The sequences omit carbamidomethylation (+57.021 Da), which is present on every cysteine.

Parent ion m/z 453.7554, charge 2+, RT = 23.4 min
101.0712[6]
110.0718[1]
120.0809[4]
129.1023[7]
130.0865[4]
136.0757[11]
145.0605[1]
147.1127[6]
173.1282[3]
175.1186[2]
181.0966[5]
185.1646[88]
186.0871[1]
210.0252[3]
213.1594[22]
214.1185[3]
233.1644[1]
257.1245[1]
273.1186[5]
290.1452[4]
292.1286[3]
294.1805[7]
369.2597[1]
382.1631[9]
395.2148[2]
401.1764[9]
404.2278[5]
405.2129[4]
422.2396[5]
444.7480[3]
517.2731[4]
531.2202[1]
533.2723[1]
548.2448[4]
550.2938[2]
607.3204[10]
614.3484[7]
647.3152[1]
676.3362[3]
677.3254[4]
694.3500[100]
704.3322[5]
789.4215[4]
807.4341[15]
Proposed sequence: VLSGQQFK, probability 99%
Monoisotopic mass: 905.4971 Da
Precursor error: -0.9 ppm
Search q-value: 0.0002
Precursor neutral mass: 905.496 Da
Peak labels: y1 +K 147.11; y2 +F 294.18; y3 +Q 422.24; y4 +Q 550.29; y5 +G 607.32; y6 +S 694.35; y7 +L 807.43; b2 +VL 213.16; y1-H2O 129.10; y1-NH3 130.09; y3-H2O 404.23; y3-NH3 405.21; y4-NH3 533.27; y6-H2O 676.34; y6-NH3 677.33; y7-H2O 789.42; y7-H2O(2+) 395.21; a2 185.16; prec-H2O(2+) 444.75; internal SG 145.06; internal GQ 186.09; internal QQ 257.12; internal SGQ 273.12; internal SGQQ 401.18; imm Q 101.07; imm F 120.08

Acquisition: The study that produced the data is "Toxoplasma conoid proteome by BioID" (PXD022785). This one is from Toxoplasma gondii RH. The study sought to identify conoid-associated proteins in Toxoplasma gondii tachyzoites by proximity biotinylation (BioID). Three apical bait proteins (SAS6L, RNG2, MORN3) were fused to the biotin ligase BirA*, and streptavidin-enriched proteins were compared with those from the untagged parental line by label-free spectral counting. Sample conditions: strain: RH Δku80 TATi; material: tachyzoites; treatment: biotin; dose: 150 µM; time: 24 h; medium: ED1 medium in human foreskin fibroblasts; extract: streptavidin pulldown. For digestion, trypsin was used. Recorded on Q Exactive.